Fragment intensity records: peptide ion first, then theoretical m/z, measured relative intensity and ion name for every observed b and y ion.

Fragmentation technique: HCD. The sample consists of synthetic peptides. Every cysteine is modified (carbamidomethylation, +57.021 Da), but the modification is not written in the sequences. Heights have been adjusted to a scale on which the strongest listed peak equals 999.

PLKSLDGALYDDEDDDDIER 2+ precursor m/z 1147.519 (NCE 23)
[175.119 60] y1,[339.239 100] b3,[417.246 60] y3,[426.271 40] b4,[532.273 110] y4,[647.299 130] y5
[654.382 999] b6,[711.404 30] b7,[762.326 150] y6,[782.441 160] b8,[895.525 190] b9,[1006.396 160] y8
[1042.451 150] y18++,[1058.588 60] b10,[1121.423 180] y9,[1173.615 170] b11,[1236.450 130] y10,[1288.642 60] b12
[1399.513 100] y11,[1512.597 50] y12,[1640.656 220] y14

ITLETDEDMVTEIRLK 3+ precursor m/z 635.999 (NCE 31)
[147.113 130] y1,[215.139 719] b2,[260.197 70] y2,[380.240 60] y6++,[416.298 170] y3,[495.294 40] y8++
[529.382 280] y4,[617.329 130] y10++,[658.425 260] y5,[674.842 130] y11++,[725.366 749] y12++,[759.472 929] y6
[789.888 629] y13++,[846.430 999] y14++,[858.541 420] y7,[896.953 609] y15++,[917.410 60] b8,[989.581 250] y8
[1104.608 200] y9,[1233.651 120] y10,[1348.678 90] y11,[1449.725 120] y12

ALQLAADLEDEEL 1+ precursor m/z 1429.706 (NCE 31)
[185.128 210] b2,[313.187 999] b3,[426.271 569] b4,[497.308 649] b5,[568.345 270] b6,[683.372 500] b7
[796.456 220] b8,[925.499 60] b9,[1040.526 50] b10,[1169.568 50] b11

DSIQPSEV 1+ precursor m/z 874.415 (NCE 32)
[203.066 50] b2,[247.129 70] y2,[316.150 150] b3,[334.161 120] y3,[431.214 999] y4,[444.209 50] b4
[541.262 150] b5,[559.272 40] y5

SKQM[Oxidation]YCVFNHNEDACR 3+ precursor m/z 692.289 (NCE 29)
[175.119 170] y1,[216.134 809] b2,[344.193 330] b3,[406.187 589] y3,[451.183 539] y7++,[508.204 330] y8++
[521.214 250] y4,[581.738 250] y9++,[631.273 200] y10++,[650.256 410] y5,[654.292 80] b5,[656.284 190] b10++
[711.288 579] y11++,[713.306 120] b11++,[764.299 999] y6,[777.827 50] b12++,[792.820 649] y12++,[814.322 70] b6
[835.340 210] b13++,[866.337 609] y13++,[870.859 60] b14++,[901.358 519] y7,[930.367 490] y14++,[1015.401 470] y8
[1060.459 100] b8,[1162.469 360] y9,[1174.502 180] b9,[1261.538 90] y10,[1421.568 90] y11,[1584.632 70] y12

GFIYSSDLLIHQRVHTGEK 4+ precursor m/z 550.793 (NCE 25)
[147.113 30] y1,[205.097 190] b2,[318.181 110] b3,[477.612 40] y12+++,[477.759 20] y8++,[544.965 90] y14+++
[546.289 120] y9++,[573.976 519] y15+++,[602.831 100] y10++,[623.332 30] b16+++,[628.331 999] y16+++,[659.373 110] y11++
[666.025 290] y17+++,[670.352 10] y6,[687.856 10] b12++,[715.915 70] y12++,[773.428 90] y13++,[816.944 310] y14++
[860.460 529] y15++,[941.992 110] y16++

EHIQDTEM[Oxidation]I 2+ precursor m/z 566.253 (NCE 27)
[132.102 260] y1,[267.109 340] b2,[279.137 729] y2,[362.667 60] b6++,[380.193 280] b3,[408.180 40] y3
[427.188 90] b7++,[500.706 130] b8++,[508.251 230] b4,[623.278 240] b5,[724.326 290] b6,[752.313 20] y6
[853.369 999] b7,[865.397 30] y7,[1000.404 599] b8

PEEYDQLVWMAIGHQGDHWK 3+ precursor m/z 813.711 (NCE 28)
[147.113 114] y1,[227.103 999] b2,[333.192 314] y2,[356.145 742] b3,[454.212 114] y7++,[470.251 400] y3
[482.723 200] y8++,[519.209 200] b4,[539.265 143] y9++,[574.783 171] y10++,[585.278 29] y4,[634.235 371] b5
[640.304 114] y11++,[642.299 228] y5,[733.343 485] y12++,[762.294 228] b6,[770.358 257] y6,[782.878 257] y13++
[835.388 29] b14++,[839.420 285] y14++,[875.378 371] b7,[903.449 285] y15++,[907.417 257] y7,[960.962 400] y16++
[964.438 771] y8,[974.447 542] b8,[985.441 114] b17++,[1042.494 542] y17++,[1053.971 171] b18++,[1077.522 314] y9
[1107.015 799] y18++,[1148.560 457] y10,[1160.526 171] b9,[1171.537 342] y19++,[1279.600 314] y11,[1291.566 57] b10
[1362.604 57] b11,[1465.679 314] y12

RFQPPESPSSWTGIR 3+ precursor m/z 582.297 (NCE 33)
[175.119 100] y1,[216.621 40] b3++,[265.148 120] b4++,[288.203 20] y2,[304.177 70] b2,[313.674 30] b5++
[316.679 10] y5++,[345.224 150] y3,[378.195 20] b6++,[421.711 30] b7++,[432.235 999] b3,[446.272 310] y4
[452.238 330] y8++,[495.754 60] y9++,[529.288 50] b4,[608.801 20] y11++,[632.352 270] y5,[657.328 130] y12++
[719.383 390] y6,[755.383 569] b6,[806.416 519] y7,[842.416 460] b7,[903.468 440] y8,[990.500 150] y9
[1026.500 30] b9,[1113.532 30] b10,[1119.543 30] y10,[1216.596 30] y11